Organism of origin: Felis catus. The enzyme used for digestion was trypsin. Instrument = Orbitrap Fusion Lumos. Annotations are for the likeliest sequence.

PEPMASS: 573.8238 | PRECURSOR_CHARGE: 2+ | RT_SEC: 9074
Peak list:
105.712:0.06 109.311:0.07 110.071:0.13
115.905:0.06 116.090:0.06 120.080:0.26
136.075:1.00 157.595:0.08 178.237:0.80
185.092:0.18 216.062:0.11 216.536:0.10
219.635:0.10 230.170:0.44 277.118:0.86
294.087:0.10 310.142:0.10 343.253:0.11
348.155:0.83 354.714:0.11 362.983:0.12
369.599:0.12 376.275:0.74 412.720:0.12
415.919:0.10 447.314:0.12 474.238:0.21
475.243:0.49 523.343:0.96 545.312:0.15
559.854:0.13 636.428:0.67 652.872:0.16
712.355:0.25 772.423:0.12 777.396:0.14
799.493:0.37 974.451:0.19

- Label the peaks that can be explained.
  - Imm-F, 120.08
- Imm-Y, 136.08
- tag ion, 230.17
- b2, 277.12
- b3, 348.16
- y1, 376.28
- y2, 523.34
- y3, 636.43
- y4, 799.49

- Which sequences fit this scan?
  (ac)-AYAYLFK(tmt) (confident)

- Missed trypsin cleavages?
  The peptide contains none.

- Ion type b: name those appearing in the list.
  b2 and b3.